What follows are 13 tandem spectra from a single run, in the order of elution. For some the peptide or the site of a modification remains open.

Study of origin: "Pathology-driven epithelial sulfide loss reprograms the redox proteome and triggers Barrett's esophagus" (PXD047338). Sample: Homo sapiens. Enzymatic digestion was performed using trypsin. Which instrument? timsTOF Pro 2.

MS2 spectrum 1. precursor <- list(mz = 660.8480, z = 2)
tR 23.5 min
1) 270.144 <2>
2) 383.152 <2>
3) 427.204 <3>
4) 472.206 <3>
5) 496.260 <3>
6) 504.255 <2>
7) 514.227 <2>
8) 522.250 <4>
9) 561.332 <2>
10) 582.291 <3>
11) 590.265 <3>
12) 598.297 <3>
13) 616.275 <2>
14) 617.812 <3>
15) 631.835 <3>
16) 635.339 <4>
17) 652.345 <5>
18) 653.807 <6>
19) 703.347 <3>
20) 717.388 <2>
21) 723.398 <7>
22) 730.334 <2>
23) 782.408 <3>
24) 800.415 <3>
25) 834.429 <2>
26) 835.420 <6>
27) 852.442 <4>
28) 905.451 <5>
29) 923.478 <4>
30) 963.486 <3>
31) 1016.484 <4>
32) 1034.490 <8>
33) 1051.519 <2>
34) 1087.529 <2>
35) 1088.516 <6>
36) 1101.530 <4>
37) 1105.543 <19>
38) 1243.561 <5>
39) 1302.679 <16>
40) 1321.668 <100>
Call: SKAE(-18.01)AEALYQTK
Chance of being right: 0.40
Annotation: 1105.543 = y10 | 723.398 = y6 | 835.420 = y7-NH3 | 1088.516 = y10-NH3 | 852.442 = y7 | 635.339 = y5-NH3 | 923.478 = y8 | 522.250 = y4-NH3 | 782.408 = b8 | 834.429 = y7-H2O | 1087.529 = y10-H2O | 383.152 = int AE(-18.01)AE | 270.144 = b3-NH3

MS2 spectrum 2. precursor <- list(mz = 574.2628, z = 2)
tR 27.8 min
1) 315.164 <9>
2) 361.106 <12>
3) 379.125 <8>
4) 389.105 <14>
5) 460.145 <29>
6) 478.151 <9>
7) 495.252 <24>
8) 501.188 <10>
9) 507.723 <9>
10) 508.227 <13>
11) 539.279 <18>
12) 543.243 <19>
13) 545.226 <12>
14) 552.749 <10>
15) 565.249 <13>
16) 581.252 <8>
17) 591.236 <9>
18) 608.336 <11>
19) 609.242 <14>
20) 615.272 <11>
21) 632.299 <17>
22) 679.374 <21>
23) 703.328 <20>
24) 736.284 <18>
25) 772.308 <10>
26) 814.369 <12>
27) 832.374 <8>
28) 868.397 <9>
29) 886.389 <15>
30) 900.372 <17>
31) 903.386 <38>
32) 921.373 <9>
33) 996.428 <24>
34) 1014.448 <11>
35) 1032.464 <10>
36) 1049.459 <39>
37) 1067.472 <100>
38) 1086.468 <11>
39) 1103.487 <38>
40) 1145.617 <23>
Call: AEAEALYQTK with an aluminium ion in place of three protons (+23.958 Da); the site is not settled
Chance of being right: 0.35
Annotation: 539.279 = y4 | 900.372 = b8 | 609.242 = b6 | 565.249 = precursor-H2O^2 | 772.308 = b7 | 591.236 = b6-H2O | 478.151 = b5-H2O | 581.252 = a6

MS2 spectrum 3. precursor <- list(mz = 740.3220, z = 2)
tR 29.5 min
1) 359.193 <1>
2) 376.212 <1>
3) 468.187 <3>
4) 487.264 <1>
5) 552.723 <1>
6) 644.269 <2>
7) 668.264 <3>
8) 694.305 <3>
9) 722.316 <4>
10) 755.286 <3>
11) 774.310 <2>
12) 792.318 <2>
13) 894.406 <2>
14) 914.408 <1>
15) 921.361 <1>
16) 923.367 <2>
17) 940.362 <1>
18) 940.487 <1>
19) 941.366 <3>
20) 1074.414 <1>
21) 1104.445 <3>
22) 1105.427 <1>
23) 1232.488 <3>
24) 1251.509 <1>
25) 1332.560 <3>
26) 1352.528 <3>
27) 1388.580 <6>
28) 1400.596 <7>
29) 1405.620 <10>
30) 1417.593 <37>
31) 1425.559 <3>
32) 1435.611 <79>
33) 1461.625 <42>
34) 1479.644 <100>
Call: SRAEAESWYQTK with an aluminium ion in place of three protons (+23.958 Da) (unlocalised)
Chance of being right: 0.40
Annotation: 1479.644 = precursor | 1232.488 = b10 | 668.264 = b6 | 755.286 = b7 | 1104.445 = b9 | 941.366 = b8 | 923.367 = b8-H2O | 359.193 = y3-NH3 | 552.723 = b9^2 | 376.212 = y3

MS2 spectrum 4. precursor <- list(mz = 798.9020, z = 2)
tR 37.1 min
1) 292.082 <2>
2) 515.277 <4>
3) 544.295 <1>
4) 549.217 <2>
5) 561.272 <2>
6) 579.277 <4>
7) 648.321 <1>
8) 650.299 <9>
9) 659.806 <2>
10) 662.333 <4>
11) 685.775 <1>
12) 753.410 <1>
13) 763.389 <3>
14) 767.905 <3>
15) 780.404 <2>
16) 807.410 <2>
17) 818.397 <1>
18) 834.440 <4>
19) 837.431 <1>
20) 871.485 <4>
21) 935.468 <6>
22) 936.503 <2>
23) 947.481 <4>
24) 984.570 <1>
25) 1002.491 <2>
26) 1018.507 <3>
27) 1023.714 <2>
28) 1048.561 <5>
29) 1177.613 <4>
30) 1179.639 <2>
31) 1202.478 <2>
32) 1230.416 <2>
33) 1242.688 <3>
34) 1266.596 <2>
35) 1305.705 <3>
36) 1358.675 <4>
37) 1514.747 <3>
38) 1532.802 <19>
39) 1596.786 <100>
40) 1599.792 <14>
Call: M(+31.99)QKEITALAPSTM(+15.99)K
Chance of being right: 0.80
Other candidates: M(+31.99)QKEITALAP(+15.99)STMK (prob. 0.05)
Annotation under the best match: 1596.786 = precursor | 935.468 = y9 | 1048.561 = y10 | 1177.613 = y11 | 834.440 = y8 | 579.277 = y5 | 515.277 = y5-CH4SO | 947.481 = b8 | 871.485 = y9-CH4SO | 763.389 = y7 | 1018.507 = b9 | 1305.705 = y12 | 561.272 = y5-H2O | 984.570 = y10-CH4SO

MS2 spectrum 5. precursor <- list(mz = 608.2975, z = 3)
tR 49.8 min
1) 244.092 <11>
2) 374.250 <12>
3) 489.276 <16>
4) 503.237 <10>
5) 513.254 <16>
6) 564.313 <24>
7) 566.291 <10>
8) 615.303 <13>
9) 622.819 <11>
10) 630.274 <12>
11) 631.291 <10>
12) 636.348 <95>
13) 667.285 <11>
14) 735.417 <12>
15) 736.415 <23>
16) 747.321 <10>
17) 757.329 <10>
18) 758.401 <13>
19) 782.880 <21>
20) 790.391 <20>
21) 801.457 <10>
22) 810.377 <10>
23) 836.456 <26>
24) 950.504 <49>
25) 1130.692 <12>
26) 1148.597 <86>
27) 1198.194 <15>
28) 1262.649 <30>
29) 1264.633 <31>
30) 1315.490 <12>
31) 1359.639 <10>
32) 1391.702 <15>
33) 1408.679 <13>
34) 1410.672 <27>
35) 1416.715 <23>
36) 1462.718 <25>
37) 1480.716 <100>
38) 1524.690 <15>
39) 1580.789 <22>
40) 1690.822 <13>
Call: N(+0.98)QVAM(+15.99)NPTNTVFDAKR
Chance of being right: 0.55
Other candidates: NQ(+0.98)VAM(+15.99)NPTNTVFDAKR (prob. 0.40)
From protein: Heat shock cognate 71 kDa protein (HSPA8, P11142)
Annotation under the best match: 1480.716 = y13 | 636.348 = y5 | 1148.597 = y10 | 950.504 = y8 | 1262.649 = y11 | 836.456 = y7 | 1462.718 = y13-H2O | 1416.715 = y13-CH4SO | 790.391 = y14^2 | 489.276 = y4 | 1690.822 = y15-NH3 | 758.401 = y14-CH4SO^2 | 374.250 = y3 | 735.417 = y6 | 622.819 = y11-H2O^2 | 244.092 = b2 | 566.291 = y10-NH3^2

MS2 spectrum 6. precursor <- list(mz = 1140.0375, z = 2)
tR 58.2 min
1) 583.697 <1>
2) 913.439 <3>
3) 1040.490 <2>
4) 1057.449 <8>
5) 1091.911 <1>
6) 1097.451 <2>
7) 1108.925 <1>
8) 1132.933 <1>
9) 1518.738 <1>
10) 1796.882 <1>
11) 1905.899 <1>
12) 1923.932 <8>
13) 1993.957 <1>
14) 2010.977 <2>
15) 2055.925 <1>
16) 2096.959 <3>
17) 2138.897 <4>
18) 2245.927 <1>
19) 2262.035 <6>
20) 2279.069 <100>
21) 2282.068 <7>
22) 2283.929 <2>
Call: GQNRPGVQTQGQATGSAWVSSY
Chance of being right: 0.55
Annotation: 2279.069 = precursor | 1923.932 = b19 | 2010.977 = b20 | 1040.490 = b21-H2O^2 | 1905.899 = b19-H2O | 1993.957 = b20-NH3

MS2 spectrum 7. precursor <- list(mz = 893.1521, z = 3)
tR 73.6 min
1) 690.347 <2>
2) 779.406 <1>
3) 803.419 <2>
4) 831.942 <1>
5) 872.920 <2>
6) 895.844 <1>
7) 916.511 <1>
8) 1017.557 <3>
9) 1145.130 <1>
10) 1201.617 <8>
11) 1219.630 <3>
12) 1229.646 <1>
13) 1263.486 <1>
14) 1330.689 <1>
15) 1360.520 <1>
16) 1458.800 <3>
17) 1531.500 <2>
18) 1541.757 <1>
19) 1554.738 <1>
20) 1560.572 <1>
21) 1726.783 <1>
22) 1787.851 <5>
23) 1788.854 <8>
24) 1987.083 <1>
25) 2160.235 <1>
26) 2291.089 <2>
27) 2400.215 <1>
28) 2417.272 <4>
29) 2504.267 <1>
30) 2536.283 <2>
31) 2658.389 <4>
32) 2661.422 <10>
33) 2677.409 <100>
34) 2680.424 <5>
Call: FLEQQNKVLETKW(+15.99)TLLQEQGTK
Chance of being right: 0.40
Annotation: 2677.409 = precursor | 1201.617 = y10-H2O | 2417.272 = y20 | 1458.800 = b12 | 1219.630 = y10 | 1017.557 = y9 | 803.419 = y7 | 690.347 = y6 | 916.511 = y8 | 1229.646 = b10 | 1330.689 = b11 | 2400.215 = y20-NH3

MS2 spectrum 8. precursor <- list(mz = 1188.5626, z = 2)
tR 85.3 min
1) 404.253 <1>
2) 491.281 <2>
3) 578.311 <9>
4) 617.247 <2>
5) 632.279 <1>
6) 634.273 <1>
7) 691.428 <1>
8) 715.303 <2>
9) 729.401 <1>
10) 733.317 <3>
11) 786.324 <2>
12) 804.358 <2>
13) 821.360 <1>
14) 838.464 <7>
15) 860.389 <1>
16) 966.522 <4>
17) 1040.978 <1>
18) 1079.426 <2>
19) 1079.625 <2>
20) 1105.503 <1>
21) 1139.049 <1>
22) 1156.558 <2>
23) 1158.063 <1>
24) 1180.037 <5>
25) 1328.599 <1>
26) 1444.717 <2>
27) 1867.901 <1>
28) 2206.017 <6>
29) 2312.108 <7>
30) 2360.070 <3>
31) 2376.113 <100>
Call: VAM(+15.99)QDATAQMAM(+31.99)LQFISSGLSK
Chance of being right: 0.45
Other candidates: VAM(+15.99)QDATAQM(+31.99)AMLQFISSGLSK (prob. 0.40)
From protein: Aconitate hydratase, mitochondrial (ACO2, Q99798)
Annotation under the best match: 2376.113 = precursor | 578.311 = y6 | 838.464 = y8 | 2206.017 = y20 | 1180.037 = precursor-NH3^2 | 966.522 = y9 | 733.317 = b7 | 804.358 = b8 | 1444.717 = y13 | 715.303 = b7-H2O | 1079.625 = y10 | 491.281 = y5 | 404.253 = y4 | 1139.049 = y21^2 | 632.279 = b6

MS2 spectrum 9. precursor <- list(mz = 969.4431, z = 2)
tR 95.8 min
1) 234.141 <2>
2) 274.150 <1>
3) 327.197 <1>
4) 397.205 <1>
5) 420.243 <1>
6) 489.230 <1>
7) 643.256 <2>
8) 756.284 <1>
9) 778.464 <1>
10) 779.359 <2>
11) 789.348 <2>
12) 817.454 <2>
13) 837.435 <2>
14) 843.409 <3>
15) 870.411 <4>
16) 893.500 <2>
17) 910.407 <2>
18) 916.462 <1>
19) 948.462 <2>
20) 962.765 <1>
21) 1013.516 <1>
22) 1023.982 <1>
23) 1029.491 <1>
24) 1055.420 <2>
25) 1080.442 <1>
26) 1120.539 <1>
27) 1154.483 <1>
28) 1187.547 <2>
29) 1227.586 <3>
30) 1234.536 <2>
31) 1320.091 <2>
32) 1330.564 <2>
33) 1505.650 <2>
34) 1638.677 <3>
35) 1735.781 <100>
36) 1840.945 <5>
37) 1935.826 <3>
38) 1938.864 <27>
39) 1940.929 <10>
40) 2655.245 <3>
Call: unknown

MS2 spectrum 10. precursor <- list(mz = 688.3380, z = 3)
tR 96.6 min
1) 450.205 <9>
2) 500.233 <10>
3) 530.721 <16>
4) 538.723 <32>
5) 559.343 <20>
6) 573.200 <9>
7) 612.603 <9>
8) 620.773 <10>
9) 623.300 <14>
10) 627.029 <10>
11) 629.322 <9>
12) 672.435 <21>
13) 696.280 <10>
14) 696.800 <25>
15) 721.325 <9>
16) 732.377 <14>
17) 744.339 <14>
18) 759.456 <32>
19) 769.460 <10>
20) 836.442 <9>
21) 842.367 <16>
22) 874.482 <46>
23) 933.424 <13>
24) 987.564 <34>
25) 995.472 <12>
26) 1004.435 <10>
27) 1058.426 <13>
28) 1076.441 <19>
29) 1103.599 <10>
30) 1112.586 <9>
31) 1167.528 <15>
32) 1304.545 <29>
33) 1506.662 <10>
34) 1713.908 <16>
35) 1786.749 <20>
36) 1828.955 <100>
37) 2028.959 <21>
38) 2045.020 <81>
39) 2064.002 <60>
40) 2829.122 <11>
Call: SM(+15.99)DNNRNLDLDSIIAEVK
Chance of being right: 0.90
Share of listed intensity explained: 43%
Annotation: 1828.955 = y16 | 874.482 = y8 | 987.564 = y9 | 759.456 = y7 | 538.723 = b9^2 | 1304.545 = b11 | 672.435 = y6 | 559.343 = y5 | 1076.441 = b9 | 1713.908 = y15 | 1058.426 = b9-H2O

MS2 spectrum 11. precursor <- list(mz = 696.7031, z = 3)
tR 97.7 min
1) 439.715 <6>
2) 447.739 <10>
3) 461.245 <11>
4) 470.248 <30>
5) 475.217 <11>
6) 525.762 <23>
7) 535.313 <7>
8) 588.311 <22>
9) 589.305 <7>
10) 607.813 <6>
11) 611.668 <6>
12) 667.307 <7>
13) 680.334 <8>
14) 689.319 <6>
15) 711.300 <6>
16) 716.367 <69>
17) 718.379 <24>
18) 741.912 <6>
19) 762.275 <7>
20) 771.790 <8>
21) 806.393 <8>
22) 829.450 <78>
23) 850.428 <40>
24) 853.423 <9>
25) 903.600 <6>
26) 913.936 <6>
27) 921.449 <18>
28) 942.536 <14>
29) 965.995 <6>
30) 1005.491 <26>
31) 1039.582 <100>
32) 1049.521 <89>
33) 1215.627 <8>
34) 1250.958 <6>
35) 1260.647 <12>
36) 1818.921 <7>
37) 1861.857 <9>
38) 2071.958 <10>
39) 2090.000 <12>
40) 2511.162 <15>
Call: IIAATIENAQPILQIDNAR plus an aluminium ion in place of three protons (+23.958 Da), site not determined
Chance of being right: 0.40
Annotation: 1039.582 = y9 | 1049.521 = b10 | 829.450 = y7 | 716.367 = y6 | 850.428 = b8 | 718.379 = b7-H2O | 588.311 = y5 | 921.449 = b9 | 942.536 = y8 | 475.217 = y4

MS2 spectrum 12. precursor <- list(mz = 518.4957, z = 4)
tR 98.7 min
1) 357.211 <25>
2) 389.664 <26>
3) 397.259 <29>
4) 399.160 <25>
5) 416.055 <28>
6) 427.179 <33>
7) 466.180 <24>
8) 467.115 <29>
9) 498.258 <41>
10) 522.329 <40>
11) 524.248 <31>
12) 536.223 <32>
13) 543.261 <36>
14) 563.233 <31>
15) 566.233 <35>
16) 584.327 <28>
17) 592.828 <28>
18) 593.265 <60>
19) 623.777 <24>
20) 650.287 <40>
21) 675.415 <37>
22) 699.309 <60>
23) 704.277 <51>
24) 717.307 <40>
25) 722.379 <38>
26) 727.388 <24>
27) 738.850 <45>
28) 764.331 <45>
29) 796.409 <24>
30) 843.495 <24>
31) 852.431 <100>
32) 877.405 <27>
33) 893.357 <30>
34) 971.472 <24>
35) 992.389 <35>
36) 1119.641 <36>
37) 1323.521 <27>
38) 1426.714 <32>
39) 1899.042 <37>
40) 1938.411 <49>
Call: VDIDVPDVDVQGPDWHLK with an aluminium ion in place of three protons (+23.958 Da) (unlocalised)
Chance of being right: 0.35
Annotation: 852.431 = y7 | 566.233 = b5 | 397.259 = y3 | 877.405 = b8

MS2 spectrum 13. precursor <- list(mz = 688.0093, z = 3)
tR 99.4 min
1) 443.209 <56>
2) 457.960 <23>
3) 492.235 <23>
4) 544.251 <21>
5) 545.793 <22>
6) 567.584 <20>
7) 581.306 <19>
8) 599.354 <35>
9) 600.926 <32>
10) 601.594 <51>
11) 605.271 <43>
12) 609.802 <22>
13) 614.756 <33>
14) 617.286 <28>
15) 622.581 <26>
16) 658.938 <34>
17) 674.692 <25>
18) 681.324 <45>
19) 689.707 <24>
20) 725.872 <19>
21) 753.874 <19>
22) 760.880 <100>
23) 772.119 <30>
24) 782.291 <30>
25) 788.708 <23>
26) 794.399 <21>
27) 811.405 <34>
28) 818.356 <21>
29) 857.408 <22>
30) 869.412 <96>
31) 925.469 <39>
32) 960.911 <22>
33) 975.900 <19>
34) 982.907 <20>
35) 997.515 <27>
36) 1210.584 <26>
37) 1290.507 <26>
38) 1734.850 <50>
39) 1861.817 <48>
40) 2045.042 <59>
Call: unidentified